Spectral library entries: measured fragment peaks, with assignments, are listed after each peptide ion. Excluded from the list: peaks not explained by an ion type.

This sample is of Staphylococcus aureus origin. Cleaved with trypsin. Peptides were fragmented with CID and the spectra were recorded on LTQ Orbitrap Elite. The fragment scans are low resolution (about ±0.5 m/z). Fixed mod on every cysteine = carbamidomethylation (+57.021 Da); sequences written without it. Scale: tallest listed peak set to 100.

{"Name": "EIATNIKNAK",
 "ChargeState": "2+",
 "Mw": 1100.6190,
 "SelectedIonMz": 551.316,
 "peakList": [[215.15, 3, "a2"], [332.25, 2, "y3"], [394.84, 2, "y7++"], [430.37, 10, "y8++"], [460.32, 3, "y4"], [486.90, 4, "y9++"], [542.44, 100, "parent-H2O++"], [624.42, 2, "b6-H2O"], [687.42, 3, "y6"], [788.40, 4, "y7"], [789.53, 1, "y7 iso1"], [859.49, 9, "y8"], [860.52, 3, "y8 iso1"], [937.48, 1, "b9-H2O"]]}
Chance of being right: 0.99

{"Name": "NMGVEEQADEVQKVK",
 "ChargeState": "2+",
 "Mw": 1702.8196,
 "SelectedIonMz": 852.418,
 "peakList": [[303.25, 11, "b3"], [601.47, 9, "y5"], [643.25, 7, "b6-NH3"], [730.14, 100, "y13++ or b13++"], [788.34, 13, "b7"], [828.61, 13, "y7-NH3"], [916.53, 18, "y8"], [917.54, 12, "y8 iso1"], [974.54, 13, "b9"], [1027.54, 9, "y9-NH3"], [1044.67, 19, "y9"], [1045.52, 10, "y9 iso1"], [1156.70, 13, "y10-NH3"], [1173.73, 27, "y10"], [1174.74, 8, "y10 iso1"], [1302.80, 38, "y11"], [1303.63, 21, "y11 iso1"], [1330.67, 8, "b12"], [1458.77, 13, "b13 or y13"], [1557.83, 8, "b14"]]}
Chance of being right: 0.99

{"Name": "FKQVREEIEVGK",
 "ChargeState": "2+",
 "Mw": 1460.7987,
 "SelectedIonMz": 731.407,
 "peakList": [[303.21, 21, "y3"], [545.39, 17, "y5"], [593.93, 15, "y10++"], [630.10, 93, "b10++"], [642.41, 42, "b5-NH3"], [722.67, 90, "parent-H2O++"], [917.53, 26, "b7"], [918.58, 15, "b7 iso1"], [1030.69, 29, "b8"], [1058.57, 17, "y9"], [1159.72, 100, "b9"], [1160.74, 51, "b9 iso1"], [1168.68, 18, "y10-H2O"], [1258.81, 73, "b10"], [1259.77, 27, "b10 iso1"], [1315.83, 20, "b11"], [1316.77, 18, "b11 iso1"]]}
Chance of being right: 0.99